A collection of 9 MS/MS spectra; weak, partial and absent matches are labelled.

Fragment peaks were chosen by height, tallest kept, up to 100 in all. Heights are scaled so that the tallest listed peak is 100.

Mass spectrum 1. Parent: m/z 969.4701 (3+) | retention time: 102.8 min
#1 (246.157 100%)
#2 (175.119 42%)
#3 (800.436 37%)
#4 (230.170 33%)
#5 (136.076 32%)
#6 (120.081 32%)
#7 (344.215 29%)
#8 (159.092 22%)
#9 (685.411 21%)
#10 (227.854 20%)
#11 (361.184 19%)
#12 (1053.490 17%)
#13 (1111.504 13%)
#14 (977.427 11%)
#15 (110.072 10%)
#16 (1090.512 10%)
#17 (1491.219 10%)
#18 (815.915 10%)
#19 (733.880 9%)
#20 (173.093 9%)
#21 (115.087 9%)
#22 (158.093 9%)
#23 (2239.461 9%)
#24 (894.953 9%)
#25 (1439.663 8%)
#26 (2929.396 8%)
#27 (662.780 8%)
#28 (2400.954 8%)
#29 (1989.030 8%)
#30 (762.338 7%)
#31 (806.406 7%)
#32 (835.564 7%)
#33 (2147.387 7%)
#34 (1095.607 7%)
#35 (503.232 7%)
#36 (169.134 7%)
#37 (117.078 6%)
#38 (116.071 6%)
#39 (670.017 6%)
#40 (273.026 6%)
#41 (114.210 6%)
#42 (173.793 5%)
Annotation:
immonium F	120.081
immonium Y	136.076
y1-NH3	158.093
immonium W	159.092
internal TA	173.093
y1	175.119
whole tag	230.170
y2	246.157
b1	344.215
y3	361.184
b4	685.411
b10(2+)	733.880
y7	762.338
b5	800.436
b11-H2O(2+)	806.406
y9	977.427
y17(2+)	1053.490
y10	1090.512
y12	1439.663
Ranking:
  [TMT6plex]-NILDDFREAYYWLSQNTADDAR selected as M+1 - 0.90
Stretches of unproven order: I2-D4, F6-Y10, Y11-W12, S14-Q15, N16-D19

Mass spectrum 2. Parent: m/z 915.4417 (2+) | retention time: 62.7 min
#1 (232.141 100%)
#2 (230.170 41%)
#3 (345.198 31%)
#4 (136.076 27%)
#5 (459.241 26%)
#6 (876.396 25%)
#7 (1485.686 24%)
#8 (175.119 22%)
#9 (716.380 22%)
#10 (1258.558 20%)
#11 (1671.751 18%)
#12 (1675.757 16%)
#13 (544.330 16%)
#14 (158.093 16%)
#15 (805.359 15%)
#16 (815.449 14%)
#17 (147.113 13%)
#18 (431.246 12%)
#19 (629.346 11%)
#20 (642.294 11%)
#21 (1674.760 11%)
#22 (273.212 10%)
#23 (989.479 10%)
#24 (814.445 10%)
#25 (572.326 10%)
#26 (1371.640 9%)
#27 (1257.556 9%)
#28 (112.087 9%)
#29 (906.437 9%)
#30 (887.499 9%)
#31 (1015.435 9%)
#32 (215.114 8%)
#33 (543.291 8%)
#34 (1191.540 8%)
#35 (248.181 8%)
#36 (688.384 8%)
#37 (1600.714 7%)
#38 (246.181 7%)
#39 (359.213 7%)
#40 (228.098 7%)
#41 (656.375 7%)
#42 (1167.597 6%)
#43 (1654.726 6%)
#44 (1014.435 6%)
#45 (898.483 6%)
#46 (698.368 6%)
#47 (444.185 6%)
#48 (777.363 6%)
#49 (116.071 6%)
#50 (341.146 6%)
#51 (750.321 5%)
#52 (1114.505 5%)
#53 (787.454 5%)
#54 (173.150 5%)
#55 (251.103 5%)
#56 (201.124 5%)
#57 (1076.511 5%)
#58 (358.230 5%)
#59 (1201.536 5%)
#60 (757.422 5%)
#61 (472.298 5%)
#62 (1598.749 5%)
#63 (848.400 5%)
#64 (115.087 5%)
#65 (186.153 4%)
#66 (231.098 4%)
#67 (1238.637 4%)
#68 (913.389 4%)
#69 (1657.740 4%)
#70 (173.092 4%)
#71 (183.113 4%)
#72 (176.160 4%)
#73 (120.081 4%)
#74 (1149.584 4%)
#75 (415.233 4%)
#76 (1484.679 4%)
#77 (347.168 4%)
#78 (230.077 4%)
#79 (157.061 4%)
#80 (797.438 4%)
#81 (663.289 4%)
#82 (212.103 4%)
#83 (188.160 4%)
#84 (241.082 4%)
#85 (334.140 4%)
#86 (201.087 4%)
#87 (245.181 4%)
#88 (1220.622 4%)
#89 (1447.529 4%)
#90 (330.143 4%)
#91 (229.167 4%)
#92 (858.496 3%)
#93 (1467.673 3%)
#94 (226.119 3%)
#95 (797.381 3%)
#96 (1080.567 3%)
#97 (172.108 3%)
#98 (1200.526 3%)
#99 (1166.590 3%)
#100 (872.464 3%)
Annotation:
immonium R-NH3	112.087
immonium Y	136.076
y1-NH3	158.093
y1	175.119
internal VT-H2O	183.113
internal VT	201.124
y2-NH3	215.114
internal ND	230.077
whole tag	230.170
y2	232.141
internal YS	251.103
y3-NH3	330.143
b1	345.198
y3	347.168
a2	431.246
y4-NH3	444.185
b2	459.241
a3	544.330
b3	572.326
b4	629.346
y6	663.289
a5	688.384
b5-H2O	698.368
b5	716.380
y7	750.321
a6	787.454
b6-H2O	797.438
b6	815.449
b7-H2O	898.483
y8	913.389
y9	1014.435
y9 isotope	1015.435
b9	1166.590
b9 isotope	1167.597
y11	1200.526
y11 isotope	1201.536
y12	1257.556
y12 isotope	1258.558
y14	1484.679
y14 isotope	1485.686
Ranking:
  [TMT6plex]-DNLGSVTYSAMNDGR selected as M+1 - 0.99
Stretches of unproven order: A10-N12

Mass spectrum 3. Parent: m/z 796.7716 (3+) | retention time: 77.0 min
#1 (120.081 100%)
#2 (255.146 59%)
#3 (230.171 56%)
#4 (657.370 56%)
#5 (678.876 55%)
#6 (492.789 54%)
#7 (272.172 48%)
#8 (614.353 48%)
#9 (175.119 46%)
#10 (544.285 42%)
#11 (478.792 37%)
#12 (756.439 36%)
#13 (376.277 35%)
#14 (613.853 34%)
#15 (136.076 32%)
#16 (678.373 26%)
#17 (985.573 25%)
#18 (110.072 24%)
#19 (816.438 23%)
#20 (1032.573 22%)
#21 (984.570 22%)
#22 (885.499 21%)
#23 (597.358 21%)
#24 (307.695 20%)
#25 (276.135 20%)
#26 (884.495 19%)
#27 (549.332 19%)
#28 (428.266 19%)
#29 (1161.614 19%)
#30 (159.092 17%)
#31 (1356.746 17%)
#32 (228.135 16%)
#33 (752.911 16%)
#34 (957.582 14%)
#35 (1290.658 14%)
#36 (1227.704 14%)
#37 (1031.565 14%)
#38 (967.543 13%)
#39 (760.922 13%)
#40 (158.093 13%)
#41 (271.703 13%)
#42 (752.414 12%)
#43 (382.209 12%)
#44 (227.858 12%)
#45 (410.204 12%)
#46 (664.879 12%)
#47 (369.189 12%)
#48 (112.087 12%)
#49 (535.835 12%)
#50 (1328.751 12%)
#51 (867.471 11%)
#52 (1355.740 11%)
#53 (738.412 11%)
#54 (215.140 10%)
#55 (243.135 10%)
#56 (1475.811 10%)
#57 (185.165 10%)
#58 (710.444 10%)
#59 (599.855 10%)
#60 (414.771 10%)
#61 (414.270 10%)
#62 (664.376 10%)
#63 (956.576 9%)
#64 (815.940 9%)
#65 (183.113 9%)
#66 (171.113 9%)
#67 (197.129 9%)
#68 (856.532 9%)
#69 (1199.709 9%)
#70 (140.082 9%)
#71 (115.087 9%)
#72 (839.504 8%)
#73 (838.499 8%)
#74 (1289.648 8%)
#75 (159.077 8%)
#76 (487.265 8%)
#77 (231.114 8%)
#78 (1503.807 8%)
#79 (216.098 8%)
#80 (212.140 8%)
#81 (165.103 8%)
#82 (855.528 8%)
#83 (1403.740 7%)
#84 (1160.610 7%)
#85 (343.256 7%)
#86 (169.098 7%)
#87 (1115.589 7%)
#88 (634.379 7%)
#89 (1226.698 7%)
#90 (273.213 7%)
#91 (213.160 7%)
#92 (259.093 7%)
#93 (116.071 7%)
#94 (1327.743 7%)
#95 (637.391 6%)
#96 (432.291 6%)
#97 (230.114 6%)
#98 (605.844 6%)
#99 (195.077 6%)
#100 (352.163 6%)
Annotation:
immonium R-NH3	112.087
immonium F	120.081
y1-NH3	158.093
internal GT	159.077
internal LG	171.113
y1	175.119
internal VL-CO	185.165
internal VL	213.160
internal EI-CO	215.140
internal TN	216.098
internal QV	228.135
whole tag	230.171
internal EI	243.135
y2-NH3	255.146
internal EE	259.093
y2	272.172
internal FQ	276.135
b3(2+)	307.695
b1	343.256
y3-NH3	369.189
b5(2+)	428.266
y4	487.265
b6(2+)	492.789
y5	544.285
b7(2+)	549.332
b3-NH3	597.358
b8(2+)	613.853
b8(2+) isotope	614.353
y6	657.370
b9(2+)	678.373
b9(2+) isotope	678.876
b4-NH3	710.444
y7	756.439
b11(2+)	815.940
b11(2+) isotope	816.438
b5-NH3	838.499
b5-NH3 isotope	839.504
b5	855.528
b5 isotope	856.532
y8-NH3	867.471
y8	884.495
y8 isotope	885.499
a6	956.576
a6 isotope	957.582
b6-NH3	967.543
b6	984.570
b6 isotope	985.573
y9	1031.565
y9 isotope	1032.573
y10	1160.610
y10 isotope	1161.614
b8	1226.698
b8 isotope	1227.704
y11	1289.648
y11 isotope	1290.658
a9	1327.743
a9 isotope	1328.751
b9	1355.740
b9 isotope	1356.746
Ranking:
  [TMT6plex]-LRDLQEIEEFQVLGTNPR selected as M+2 - 0.99
Stretches of unproven order: R2-D3, L4-Q5, T15-N16

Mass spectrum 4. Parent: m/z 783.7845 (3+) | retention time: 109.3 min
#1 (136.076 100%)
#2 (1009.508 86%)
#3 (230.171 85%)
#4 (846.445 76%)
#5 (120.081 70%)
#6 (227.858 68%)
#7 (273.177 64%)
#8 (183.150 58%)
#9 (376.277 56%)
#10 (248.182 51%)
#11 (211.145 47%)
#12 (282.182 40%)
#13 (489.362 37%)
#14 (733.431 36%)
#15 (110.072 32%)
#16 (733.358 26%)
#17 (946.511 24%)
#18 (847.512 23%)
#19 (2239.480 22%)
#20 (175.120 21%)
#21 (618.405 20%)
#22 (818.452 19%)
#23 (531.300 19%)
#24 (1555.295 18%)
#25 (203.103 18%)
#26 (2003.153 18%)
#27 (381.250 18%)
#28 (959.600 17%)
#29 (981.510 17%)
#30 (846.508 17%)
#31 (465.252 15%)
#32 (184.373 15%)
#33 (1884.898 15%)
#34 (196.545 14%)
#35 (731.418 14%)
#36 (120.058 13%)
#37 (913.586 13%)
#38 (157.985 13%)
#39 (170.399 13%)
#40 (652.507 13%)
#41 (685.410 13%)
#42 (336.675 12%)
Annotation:
immonium Y	136.076
whole tag	230.171
internal PIA	282.182
y1	376.277
internal PIAV	381.250
y2	489.362
b3	531.300
y3	618.405
b5	733.358
y4	733.431
a6	818.452
b6	846.445
y6	959.600
a7	981.510
b7	1009.508
Ranking:
  [TMT6plex]-SVDDSLYPIAVLIDELK[TMT6plex] selected as M+1 - 0.99
Stretches of unproven order: S1-D3, D4-S5, P8-V11

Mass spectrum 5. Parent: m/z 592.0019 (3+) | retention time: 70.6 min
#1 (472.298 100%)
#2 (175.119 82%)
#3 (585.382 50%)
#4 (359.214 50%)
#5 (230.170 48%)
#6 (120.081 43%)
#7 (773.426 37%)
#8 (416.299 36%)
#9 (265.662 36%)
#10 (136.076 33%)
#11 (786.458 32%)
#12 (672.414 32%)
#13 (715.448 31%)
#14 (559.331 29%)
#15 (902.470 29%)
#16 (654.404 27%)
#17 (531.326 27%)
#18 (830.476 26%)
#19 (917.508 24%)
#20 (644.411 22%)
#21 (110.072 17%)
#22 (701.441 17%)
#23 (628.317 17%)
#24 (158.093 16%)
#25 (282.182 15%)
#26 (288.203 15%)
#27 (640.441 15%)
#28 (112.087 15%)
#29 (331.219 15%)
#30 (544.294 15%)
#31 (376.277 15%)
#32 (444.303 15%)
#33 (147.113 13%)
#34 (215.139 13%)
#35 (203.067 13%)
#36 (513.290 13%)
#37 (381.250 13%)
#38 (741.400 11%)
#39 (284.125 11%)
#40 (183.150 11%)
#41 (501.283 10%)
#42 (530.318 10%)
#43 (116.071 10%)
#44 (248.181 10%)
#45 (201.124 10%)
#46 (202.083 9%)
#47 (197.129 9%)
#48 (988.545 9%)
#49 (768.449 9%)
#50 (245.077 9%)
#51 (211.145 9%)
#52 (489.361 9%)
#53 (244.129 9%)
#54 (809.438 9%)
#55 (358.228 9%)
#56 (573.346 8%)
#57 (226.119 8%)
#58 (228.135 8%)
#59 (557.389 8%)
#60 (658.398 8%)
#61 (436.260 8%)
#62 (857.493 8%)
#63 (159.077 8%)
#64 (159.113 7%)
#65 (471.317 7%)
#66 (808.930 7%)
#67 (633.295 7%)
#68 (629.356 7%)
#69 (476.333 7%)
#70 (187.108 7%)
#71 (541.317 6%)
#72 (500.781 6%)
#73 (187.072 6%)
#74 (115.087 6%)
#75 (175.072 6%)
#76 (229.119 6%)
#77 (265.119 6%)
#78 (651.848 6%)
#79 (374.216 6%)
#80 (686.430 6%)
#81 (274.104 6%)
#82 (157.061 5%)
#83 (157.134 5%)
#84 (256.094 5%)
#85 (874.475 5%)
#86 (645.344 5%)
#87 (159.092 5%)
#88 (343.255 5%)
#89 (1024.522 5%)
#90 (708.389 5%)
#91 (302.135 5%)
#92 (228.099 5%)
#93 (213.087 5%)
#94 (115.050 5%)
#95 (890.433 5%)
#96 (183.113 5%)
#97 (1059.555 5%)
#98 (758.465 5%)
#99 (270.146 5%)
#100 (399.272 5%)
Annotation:
immonium R-NH3	112.087
y1-NH3	158.093
y1	175.119
whole tag	230.170
y4(2+)	265.662
internal SVD-H2O	284.125
internal SVD	302.135
y2	331.219
b1	359.214
y7(2+)	436.260
a2	444.303
b2	472.298
y8(2+)	500.781
y8(2+) isotope	501.283
y4-NH3	513.290
y4	530.318
y4 isotope	531.326
b3-H2O	541.317
b3	559.331
y5-NH3	628.317
y5	645.344
b4	658.398
y6-NH3	741.400
b5	773.426
a6	874.475
b6	902.470
Ranking:
  [TMT6plex]-EISVDEILDAQRR selected as M+1 - 0.90
Stretches of unproven order: A10-Q11

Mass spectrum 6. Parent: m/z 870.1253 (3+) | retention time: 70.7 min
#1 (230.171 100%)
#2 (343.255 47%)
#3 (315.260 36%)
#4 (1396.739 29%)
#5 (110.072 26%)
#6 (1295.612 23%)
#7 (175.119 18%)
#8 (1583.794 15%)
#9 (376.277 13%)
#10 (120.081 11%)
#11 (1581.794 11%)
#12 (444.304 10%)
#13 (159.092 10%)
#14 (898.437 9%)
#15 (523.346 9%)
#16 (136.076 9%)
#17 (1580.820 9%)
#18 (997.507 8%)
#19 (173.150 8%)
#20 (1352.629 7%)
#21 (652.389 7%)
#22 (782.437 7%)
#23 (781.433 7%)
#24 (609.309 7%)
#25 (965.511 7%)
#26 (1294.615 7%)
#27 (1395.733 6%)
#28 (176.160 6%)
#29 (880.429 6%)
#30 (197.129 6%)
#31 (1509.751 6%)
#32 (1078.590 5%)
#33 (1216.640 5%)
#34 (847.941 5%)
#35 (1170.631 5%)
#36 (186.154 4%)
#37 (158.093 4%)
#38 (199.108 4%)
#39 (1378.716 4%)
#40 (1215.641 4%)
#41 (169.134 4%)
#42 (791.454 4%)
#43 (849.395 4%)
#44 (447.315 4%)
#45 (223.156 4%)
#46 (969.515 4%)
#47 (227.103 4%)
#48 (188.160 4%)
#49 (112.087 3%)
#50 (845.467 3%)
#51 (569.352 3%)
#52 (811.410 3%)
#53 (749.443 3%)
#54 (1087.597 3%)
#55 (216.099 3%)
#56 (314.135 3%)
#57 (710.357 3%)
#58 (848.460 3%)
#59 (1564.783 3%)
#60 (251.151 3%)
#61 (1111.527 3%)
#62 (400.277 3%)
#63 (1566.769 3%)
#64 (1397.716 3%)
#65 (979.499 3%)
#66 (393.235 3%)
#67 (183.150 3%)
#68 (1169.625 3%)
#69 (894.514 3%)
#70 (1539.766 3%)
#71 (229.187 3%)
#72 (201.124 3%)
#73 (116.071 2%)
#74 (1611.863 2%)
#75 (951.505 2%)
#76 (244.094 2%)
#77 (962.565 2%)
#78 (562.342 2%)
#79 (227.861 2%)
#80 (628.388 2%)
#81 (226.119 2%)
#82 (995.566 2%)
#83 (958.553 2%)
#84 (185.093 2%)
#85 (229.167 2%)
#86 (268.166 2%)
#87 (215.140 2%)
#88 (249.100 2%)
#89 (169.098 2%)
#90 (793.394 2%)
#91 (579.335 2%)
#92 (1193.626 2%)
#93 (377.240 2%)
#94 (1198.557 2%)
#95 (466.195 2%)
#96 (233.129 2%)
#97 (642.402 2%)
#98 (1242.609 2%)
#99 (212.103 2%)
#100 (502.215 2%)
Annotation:
immonium H	110.072
immonium R-NH3	112.087
immonium F	120.081
immonium Y	136.076
y1-NH3	158.093
y1	175.119
whole tag	230.171
internal PVA	268.166
b1	393.235
b3	609.309
b4	710.357
b5-H2O	793.394
b5	811.410
b6-H2O	880.429
b6	898.437
y8	965.511
a7	969.515
b7-H2O	979.499
b7	997.507
y9	1078.590
b9	1193.626
y10	1215.641
y10 isotope	1216.640
y12-H2O	1396.739
y12-NH3	1397.716
Ranking:
  [TMT6plex]-YTDTTSVPVAQHLTNTVFIDR selected as M+1 - 0.99
Stretches of unproven order: T2-D3, P8-V9, A10-Q11, T14-D20

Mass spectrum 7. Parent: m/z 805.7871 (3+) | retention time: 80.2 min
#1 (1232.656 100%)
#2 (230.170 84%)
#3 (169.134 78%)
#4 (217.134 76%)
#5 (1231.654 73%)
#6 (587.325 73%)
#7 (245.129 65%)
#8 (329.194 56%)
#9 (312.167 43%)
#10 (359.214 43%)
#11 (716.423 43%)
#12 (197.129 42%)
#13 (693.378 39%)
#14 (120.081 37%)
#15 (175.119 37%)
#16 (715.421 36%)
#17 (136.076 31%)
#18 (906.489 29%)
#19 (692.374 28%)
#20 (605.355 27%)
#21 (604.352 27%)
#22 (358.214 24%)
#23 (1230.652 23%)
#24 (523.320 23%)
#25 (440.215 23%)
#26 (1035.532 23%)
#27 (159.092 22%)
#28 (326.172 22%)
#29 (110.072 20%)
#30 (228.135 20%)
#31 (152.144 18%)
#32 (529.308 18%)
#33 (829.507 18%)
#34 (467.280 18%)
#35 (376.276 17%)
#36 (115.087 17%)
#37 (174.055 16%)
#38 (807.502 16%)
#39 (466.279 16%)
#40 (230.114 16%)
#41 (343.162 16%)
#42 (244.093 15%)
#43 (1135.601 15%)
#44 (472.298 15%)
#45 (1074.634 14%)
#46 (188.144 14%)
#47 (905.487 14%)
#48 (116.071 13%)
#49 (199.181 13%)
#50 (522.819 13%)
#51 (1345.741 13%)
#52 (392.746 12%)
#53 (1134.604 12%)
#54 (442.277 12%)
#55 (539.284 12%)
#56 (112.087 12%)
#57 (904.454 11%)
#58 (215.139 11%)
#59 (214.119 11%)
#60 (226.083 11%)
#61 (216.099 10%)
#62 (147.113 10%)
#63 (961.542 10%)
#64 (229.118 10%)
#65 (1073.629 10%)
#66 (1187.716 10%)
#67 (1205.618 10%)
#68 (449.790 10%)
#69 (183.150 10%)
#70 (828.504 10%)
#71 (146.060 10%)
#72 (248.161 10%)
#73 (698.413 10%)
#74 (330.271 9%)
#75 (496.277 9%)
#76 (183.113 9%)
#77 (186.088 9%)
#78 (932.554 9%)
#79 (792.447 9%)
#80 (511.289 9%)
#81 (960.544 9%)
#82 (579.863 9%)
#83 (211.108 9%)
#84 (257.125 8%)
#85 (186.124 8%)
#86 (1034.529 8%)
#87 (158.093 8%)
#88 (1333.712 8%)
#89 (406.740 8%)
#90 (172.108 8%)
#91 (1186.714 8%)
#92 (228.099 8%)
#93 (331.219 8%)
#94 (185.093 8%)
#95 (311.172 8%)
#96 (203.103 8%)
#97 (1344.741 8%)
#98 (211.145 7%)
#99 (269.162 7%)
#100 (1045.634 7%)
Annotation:
immonium R-NH3	112.087
immonium F	120.081
immonium Y	136.076
y1-NH3	158.093
y1	175.119
a2	215.139
whole tag	230.170
y3-NH3	312.167
y3	329.194
b4(2+)	358.214
b5(2+)	406.740
y4	442.277
y5	529.308
y6	692.374
b4	715.421
y8	905.487
y9	1034.529
y11	1230.652
Ranking:
  ELDK[TMT6plex]PFLLPVENVYSIPGR - 0.99
Stretches of unproven order: E1-K4, F6-L8, P9-V10, N12-V13, P17-G18

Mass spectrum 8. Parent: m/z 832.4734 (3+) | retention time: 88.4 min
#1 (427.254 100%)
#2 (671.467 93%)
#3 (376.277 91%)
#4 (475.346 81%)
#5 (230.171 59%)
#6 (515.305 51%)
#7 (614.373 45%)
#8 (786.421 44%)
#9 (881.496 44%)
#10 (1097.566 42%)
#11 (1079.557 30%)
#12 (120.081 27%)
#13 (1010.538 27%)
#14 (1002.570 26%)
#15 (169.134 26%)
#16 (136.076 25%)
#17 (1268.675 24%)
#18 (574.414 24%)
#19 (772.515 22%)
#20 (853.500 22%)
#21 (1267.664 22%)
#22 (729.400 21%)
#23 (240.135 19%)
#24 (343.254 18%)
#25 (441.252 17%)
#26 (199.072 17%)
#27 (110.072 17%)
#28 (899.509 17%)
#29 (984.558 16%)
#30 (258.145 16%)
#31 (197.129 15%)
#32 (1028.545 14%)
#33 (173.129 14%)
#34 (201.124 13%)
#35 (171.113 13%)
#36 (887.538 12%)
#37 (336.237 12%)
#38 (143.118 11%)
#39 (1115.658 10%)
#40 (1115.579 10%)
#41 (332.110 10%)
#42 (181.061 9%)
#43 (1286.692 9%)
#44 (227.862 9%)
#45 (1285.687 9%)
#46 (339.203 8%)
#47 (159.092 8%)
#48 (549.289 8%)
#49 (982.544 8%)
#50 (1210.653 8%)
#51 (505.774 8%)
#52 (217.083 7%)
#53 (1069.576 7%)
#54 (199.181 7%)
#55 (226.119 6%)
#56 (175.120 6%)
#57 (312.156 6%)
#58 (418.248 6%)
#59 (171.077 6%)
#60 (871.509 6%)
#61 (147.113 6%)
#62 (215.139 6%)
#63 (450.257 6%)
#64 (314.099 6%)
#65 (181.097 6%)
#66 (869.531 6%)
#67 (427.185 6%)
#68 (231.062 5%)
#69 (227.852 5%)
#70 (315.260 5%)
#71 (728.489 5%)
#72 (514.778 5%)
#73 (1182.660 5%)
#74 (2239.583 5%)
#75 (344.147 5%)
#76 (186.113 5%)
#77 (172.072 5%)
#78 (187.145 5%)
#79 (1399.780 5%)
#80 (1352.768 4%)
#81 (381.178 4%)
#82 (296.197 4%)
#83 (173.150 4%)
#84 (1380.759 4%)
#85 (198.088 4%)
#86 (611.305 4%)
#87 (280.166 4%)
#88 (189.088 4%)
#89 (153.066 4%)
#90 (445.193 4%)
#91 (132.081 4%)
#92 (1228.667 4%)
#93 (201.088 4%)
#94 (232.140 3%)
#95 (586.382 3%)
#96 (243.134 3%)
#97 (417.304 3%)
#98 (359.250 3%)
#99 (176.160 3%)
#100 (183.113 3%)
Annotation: none made
Ranking: no reliable match

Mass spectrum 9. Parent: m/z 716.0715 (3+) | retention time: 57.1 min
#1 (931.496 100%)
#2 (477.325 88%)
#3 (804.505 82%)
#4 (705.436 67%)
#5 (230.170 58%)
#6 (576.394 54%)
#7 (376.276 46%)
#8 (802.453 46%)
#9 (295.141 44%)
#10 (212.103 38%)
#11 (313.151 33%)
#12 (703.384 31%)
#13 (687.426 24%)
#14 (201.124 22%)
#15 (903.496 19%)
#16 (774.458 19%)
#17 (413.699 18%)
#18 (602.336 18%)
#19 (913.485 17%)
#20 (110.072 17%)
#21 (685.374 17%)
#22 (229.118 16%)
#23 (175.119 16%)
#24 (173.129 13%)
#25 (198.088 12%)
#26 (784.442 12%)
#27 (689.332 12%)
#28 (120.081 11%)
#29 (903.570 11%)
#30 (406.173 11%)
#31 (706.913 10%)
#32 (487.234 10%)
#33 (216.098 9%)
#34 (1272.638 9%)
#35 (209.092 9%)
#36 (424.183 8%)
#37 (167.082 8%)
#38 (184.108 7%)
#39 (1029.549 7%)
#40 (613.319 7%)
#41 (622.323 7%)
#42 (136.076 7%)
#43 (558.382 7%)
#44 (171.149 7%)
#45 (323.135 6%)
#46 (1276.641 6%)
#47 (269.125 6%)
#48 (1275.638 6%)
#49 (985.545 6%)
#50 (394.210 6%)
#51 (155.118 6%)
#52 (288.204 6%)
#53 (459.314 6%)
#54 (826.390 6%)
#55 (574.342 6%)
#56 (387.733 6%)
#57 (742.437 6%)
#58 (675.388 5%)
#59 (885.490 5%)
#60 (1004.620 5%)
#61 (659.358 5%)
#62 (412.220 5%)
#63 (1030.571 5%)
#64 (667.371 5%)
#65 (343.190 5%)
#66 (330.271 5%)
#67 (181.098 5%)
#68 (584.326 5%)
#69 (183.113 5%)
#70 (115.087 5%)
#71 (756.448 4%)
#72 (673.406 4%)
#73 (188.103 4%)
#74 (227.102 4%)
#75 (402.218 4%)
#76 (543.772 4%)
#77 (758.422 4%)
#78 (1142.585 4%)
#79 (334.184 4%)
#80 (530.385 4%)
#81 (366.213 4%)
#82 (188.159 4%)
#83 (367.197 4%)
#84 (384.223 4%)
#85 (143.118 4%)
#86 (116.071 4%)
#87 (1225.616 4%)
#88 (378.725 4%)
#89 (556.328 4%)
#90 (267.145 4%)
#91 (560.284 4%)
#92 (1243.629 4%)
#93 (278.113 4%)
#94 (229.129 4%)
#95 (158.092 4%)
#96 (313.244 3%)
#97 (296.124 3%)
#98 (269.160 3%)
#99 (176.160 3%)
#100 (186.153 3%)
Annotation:
internal TV-CO	173.129
internal TV-H2O	183.113
internal PN-CO	184.108
internal NT-CO	188.103
internal NT-H2O	198.088
internal TV	201.124
internal EP-H2O	209.092
internal PN	212.103
internal NT	216.098
internal EP	227.102
internal VE	229.118
whole tag	230.170
internal PNT-H2O	295.141
internal PNT	313.151
b4-H2O(2+)	343.190
y1	376.276
internal PNTV	412.220
y2-H2O	459.314
y2	477.325
y3-H2O	558.382
a3	574.342
y3	576.394
b3-H2O	584.326
b3	602.336
b9-H2O(2+)	613.319
b9(2+)	622.323
internal DK[TMT6plex]TV	673.406
a4	675.388
b4-H2O	685.374
y4-H2O	687.426
b4	703.384
y4	705.436
a5	774.458
b5-H2O	784.442
b5	802.453
y5	804.505
a6	903.496
y6	903.570
b6-H2O	913.485
b6	931.496
y7	1004.620
b8	1142.585
b9	1243.629
Ranking:
  EDK[TMT6plex]TVEPNTVVEVTK[TMT6plex] - 0.99
Stretches of unproven order: E1-K3, P7-N8

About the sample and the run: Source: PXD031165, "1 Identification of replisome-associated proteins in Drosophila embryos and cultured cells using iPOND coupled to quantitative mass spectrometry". Source organism: Drosophila melanogaster. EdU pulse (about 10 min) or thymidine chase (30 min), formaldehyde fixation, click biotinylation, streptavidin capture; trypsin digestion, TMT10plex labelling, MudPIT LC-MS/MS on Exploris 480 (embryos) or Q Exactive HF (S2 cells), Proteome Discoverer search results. Enzyme: trypsin. Fragmentation: HCD.